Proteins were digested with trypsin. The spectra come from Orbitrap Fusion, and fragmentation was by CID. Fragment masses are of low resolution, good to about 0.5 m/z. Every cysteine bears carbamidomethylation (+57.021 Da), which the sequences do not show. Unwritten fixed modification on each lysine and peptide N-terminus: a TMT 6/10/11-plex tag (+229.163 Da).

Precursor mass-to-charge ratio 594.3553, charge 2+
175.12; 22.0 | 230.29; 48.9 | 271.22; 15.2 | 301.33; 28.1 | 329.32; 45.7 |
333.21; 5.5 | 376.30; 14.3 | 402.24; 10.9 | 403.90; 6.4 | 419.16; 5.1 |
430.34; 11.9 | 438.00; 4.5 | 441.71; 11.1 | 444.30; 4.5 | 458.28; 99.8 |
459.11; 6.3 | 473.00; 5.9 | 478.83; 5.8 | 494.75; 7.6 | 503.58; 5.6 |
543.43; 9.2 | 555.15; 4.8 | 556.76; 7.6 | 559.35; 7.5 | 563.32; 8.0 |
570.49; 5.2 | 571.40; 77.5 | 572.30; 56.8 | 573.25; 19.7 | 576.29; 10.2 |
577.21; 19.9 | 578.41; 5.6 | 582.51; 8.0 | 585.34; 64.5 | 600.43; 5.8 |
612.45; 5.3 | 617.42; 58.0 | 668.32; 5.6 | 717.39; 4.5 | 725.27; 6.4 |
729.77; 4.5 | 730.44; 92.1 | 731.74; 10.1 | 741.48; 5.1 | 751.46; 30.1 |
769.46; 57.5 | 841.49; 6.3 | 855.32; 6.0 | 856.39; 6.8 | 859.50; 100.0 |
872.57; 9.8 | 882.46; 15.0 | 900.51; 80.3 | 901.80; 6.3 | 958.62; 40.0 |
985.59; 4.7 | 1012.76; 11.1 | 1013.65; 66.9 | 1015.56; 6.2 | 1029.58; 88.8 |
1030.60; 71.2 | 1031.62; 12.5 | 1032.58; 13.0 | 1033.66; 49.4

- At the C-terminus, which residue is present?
  Arginine, written R.

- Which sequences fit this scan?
  #1 VELPTMLR, 99%

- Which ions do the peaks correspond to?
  [(175.12, "y1"), (419.16, "y3"), (617.42, "y5"), (730.44, "y6"), (859.50, "y7"), (329.32, "b1"), (458.28, "b2"), (571.40, "b3"), (668.32, "b4"), (769.46, "b5"), (900.51, "b6"), (1013.65, "b7"), (271.22, "y2-NH3"), (402.24, "y3-NH3"), (600.43, "y5-NH3"), (841.49, "y7-H2O"), (751.46, "b5-H2O"), (882.46, "b6-H2O"), (301.33, "a1"), (430.34, "a2"), (543.43, "a3"), (741.48, "a5"), (872.57, "a6"), (985.59, "a7"), (585.34, "prec-H2O++"), (459.11, "b2 13C")]

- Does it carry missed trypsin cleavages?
  No.